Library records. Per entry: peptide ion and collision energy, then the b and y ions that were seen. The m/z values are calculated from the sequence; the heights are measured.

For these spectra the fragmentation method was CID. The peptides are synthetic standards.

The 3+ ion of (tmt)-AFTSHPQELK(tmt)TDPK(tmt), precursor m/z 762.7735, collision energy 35
1127.568/2 "b8"
993.557/3 "y13(2+)"
920.022/2 "y12(2+)"
907.496/100 "b12(2+)"
869.499/2 "y11(2+)"
849.983/1 "b11(2+)"
825.983/2 "y10(2+)"
799.459/6 "b10(2+)"
773.414/6 "b5"
708.927/4 "y8(2+)"
689.403/2 "y4"
644.897/1 "y7(2+)"
636.355/4 "b4"
580.376/3 "y6(2+)"
564.288/1 "b8(2+)"
549.323/2 "b3"
499.766/1 "b7(2+)"
473.328/50 "y2"
448.276/2 "b2"
376.276/3 "y1"
301.207/2 "b1"

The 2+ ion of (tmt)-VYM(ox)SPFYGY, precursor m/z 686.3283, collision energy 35
1190.575/14 "b8"
1133.554/47 "b7"
1043.418/6 "y8"
970.491/100 "b6"
880.355/6 "y7"
733.319/11 "y6"
726.369/28 "b4"
646.287/22 "y5"
639.337/17 "b3"
492.302/8 "b2"
402.166/28 "y3"
329.239/6 "b1"
239.103/14 "y2"

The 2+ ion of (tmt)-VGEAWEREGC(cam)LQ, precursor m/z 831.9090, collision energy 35
1516.742/4 "b11"
1403.657/4 "b10"
1334.579/50 "y11"
1277.558/7 "y10"
1243.627/4 "b9"
1186.605/3 "b8"
1148.515/43 "y9"
1077.478/20 "y8"
1057.563/9 "b7"
901.462/44 "b6"
891.399/13 "y7"
772.419/46 "b5"
762.356/49 "y6"
758.874/100 "b11(2+)"
702.332/87 "b10(2+)"
667.793/7 "y11(2+)"
639.283/3 "y10(2+)"
622.317/8 "b9(2+)"
606.255/3 "y5"
593.806/15 "b8(2+)"
586.340/30 "b4"
574.761/3 "y9(2+)"
529.285/21 "b7(2+)"
515.303/57 "b3"
477.213/2 "y4"
446.203/1 "y7(2+)"
386.260/11 "b2"
329.239/19 "b1"
260.160/3 "y2"

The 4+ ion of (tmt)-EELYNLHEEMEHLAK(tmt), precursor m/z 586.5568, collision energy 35
1128.589/1 "b7"
993.004/5 "y14(2+)"
991.530/10 "b6"
957.539/1 "y6"
928.482/1 "y13(2+)"
892.412/24 "b12(2+)"
878.446/21 "b5"
826.498/2 "y5"
823.882/60 "b11(2+)"
790.409/6 "y11(2+)"
764.403/9 "b4"
759.361/13 "b10(2+)"
733.387/8 "y10(2+)"
697.456/4 "y4"
693.841/13 "b9(2+)"
676.845/32 "y9(2+)"
662.338/4 "y14(3+)"
656.651/14 "b14(3+)"
632.971/19 "b13(3+)"
629.319/12 "b8(2+)"
619.324/7 "y13(3+)"
608.316/15 "y8(2+)"
601.339/9 "b3"
595.277/42 "b12(3+)"
564.798/24 "b7(2+)"
560.397/30 "y3"
543.794/10 "y7(2+)"
527.275/3 "y11(3+)"
489.261/10 "y10(3+)"
488.255/6 "b2"
479.273/8 "y6(2+)"
451.566/11 "y9(3+)"
447.313/71 "y2"
413.753/2 "y5(2+)"
376.276/100 "y1"
362.865/1 "y7(3+)"
359.213/5 "b1"
349.232/6 "y4(2+)"
280.702/1 "y3(2+)"

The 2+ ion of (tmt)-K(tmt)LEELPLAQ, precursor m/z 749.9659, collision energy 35
1352.855/5 "b8"
1281.818/3 "b7"
1071.681/37 "b5"
958.597/11 "b4"
829.555/3 "b3"
700.512/2 "b2"
676.931/100 "b8(2+)"
641.413/76 "b7(2+)"
587.428/2 "b1"
584.871/24 "b6(2+)"
541.334/2 "y5"
536.344/25 "b5(2+)"
479.802/15 "b4(2+)"
428.250/13 "y4"

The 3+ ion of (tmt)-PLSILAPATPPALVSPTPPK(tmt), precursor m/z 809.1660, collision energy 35
1658.009/7 "b15"
1570.977/4 "b14"
1471.909/2 "b13"
1358.824/2 "b12"
1332.809/2 "y11"
1235.756/3 "y10"
1138.703/1 "y9"
1093.682/89 "b9"
1067.666/4 "y8"
1050.137/5 "y19(2+)"
993.595/9 "y18(2+)"
992.634/17 "b8"
954.582/23 "y7"
921.597/5 "b7"
893.537/2 "y16(2+)"
855.514/68 "y6"
836.995/13 "y15(2+)"
824.544/73 "b6"
801.477/6 "y14(2+)"
768.482/100 "y5"
753.507/17 "b5"
752.950/8 "y13(2+)"
717.432/9 "y12(2+)"
671.429/12 "y4"
666.908/80 "y11(2+)"
640.423/6 "b4"
618.382/3 "y10(2+)"
570.381/32 "y3"
534.337/2 "y8(2+)"
527.339/5 "b3"
477.795/15 "y7(2+)"
473.328/9 "y2"
440.307/1 "b2"
428.260/9 "y6(2+)"
384.744/9 "y5(2+)"
376.276/23 "y1"
336.218/1 "y4(2+)"
327.223/3 "b1"
285.694/7 "y3(2+)"

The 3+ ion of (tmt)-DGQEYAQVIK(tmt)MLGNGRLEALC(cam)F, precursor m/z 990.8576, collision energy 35
1950.087/1 "y15"
1851.018/6 "y14"
1835.014/1 "b12"
1737.934/10 "y13"
1590.889/2 "b10"
1380.676/28 "y12"
1323.228/32 "b20(2+)"
1313.688/62 "y21(2+)"
1285.177/3 "y20(2+)"
1266.686/24 "b19(2+)"
1249.636/33 "y11"
1233.631/19 "b9"
1231.167/33 "b18(2+)"
1221.148/11 "y19(2+)"
1166.646/6 "b17(2+)"
1156.626/32 "y18(2+)"
1136.552/49 "y10"
1120.547/27 "b8"
1110.104/11 "b16(2+)"
1079.530/12 "y9"
1075.095/8 "y17(2+)"
1039.576/9 "y16(2+)"
1032.053/7 "b15(2+)"
1021.479/31 "b7"
1003.543/20 "b14(2+)"
975.547/12 "y15(2+)"
965.487/18 "y8"
946.521/25 "b13(2+)"
926.013/45 "y14(2+)"
918.010/67 "b12(2+)"
908.466/18 "y7"
893.420/19 "b6"
869.471/27 "y13(2+)"
861.468/43 "b11(2+)"
822.383/24 "b5"
795.948/100 "b10(2+)"
752.365/2 "y6"
659.320/30 "b4"
530.277/11 "b3"
439.201/1 "y3"
402.219/3 "b2"
345.197/16 "b1"
326.117/7 "y2"

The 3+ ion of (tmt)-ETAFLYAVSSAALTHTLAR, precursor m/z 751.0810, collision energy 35
1440.757/1 "b12"
1369.720/5 "b11"
1298.683/1 "b10"
1297.722/4 "y13"
1226.685/10 "y12"
1211.651/9 "b9"
1127.617/46 "y11"
1124.619/15 "b8"
1040.585/46 "y10"
1039.062/9 "b18(2+)"
1025.551/54 "b7"
1003.543/6 "b17(2+)"
954.513/50 "b6"
953.553/64 "y9"
947.015/10 "y18(2+)"
896.491/6 "y17(2+)"
882.516/55 "y8"
811.478/46 "y7"
791.450/100 "b5"
787.438/3 "y15(2+)"
730.896/14 "y14(2+)"
698.394/63 "y6"
678.366/31 "b4"
649.365/9 "y13(2+)"
613.846/18 "y12(2+)"
597.347/40 "y5"
564.312/20 "y11(2+)"
531.298/6 "b3"
520.796/12 "y10(2+)"
460.260/20 "b2"
441.761/11 "y8(2+)"
406.243/4 "y7(2+)"
359.213/5 "b1"
349.701/5 "y6(2+)"
299.177/3 "y5(2+)"
246.156/3 "y2"
230.648/3 "y4(2+)"

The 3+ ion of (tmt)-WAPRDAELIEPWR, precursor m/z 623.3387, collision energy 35
1410.758/1 "b10"
1281.715/1 "b9"
1168.631/2 "b8"
1128.568/3 "y9"
1013.541/7 "y8"
942.504/3 "y7"
847.449/9 "b12(2+)"
813.462/14 "y6"
754.409/13 "b11(2+)"
726.883/7 "y12(2+)"
705.883/100 "b10(2+)"
700.378/12 "y5"
642.838/4 "y10(2+)"
641.361/22 "b9(2+)"
587.294/8 "y4"
584.339/10 "b3"
528.277/25 "b7(2+)"
487.287/12 "b2"
463.756/4 "b6(2+)"
458.251/43 "y3"
428.237/22 "b5(2+)"
416.250/4 "b1"
370.724/7 "b4(2+)"

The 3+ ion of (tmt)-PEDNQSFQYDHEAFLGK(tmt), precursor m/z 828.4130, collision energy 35
1453.643/18 "b10"
1436.737/2 "y10"
1338.616/6 "b9"
1308.679/3 "y9"
1175.553/12 "b8"
1145.615/9 "y8"
1079.008/2 "y16(2+)"
1054.482/19 "b16(2+)"
1047.495/17 "b7"
1030.588/15 "y7"
1025.971/46 "b15(2+)"
1014.487/8 "y15(2+)"
969.429/66 "b14(2+)"
956.973/28 "y14(2+)"
900.426/13 "b6"
895.895/100 "b13(2+)"
893.529/34 "y6"
860.376/94 "b12(2+)"
835.922/1 "y12(2+)"
813.394/25 "b5"
795.855/36 "b11(2+)"
792.406/16 "y11(2+)"
764.487/59 "y5"
718.872/6 "y10(2+)"
693.450/51 "y4"
685.335/7 "b4"
654.843/6 "y9(2+)"
573.311/5 "y8(2+)"
571.292/31 "b3"
546.381/42 "y3"
515.798/21 "y7(2+)"
456.266/6 "b2"
447.268/4 "y6(2+)"
433.297/45 "y2"
376.276/22 "y1"

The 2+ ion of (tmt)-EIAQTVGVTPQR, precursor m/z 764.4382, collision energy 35
1353.758/15 "b11"
1169.664/69 "y11"
1128.646/57 "b9"
1056.580/100 "y10"
1027.599/70 "b8"
985.543/56 "y9"
928.530/48 "b7"
871.509/50 "b6"
857.484/50 "y8"
772.440/31 "b5"
756.436/41 "y7"
671.393/61 "b4"
657.368/67 "y6"
600.346/11 "y5"
543.334/56 "b3"
501.278/33 "y4"
472.297/67 "b2"
400.230/28 "y3"
359.213/91 "b1"

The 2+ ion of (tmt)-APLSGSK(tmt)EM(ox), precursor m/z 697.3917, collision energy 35
1093.576/82 "y8"
996.523/2 "y7"
883.439/13 "y6"
796.407/10 "y5"
742.430/4 "b6"
739.386/2 "y4"
655.398/4 "b5"
652.354/8 "y3"
614.869/100 "b8(2+)"
598.376/11 "b4"
550.347/19 "b7(2+)"
547.292/30 "y8(2+)"
511.344/11 "b3"
498.765/3 "y7(2+)"
442.223/3 "y6(2+)"
398.260/2 "b2"
301.207/72 "b1"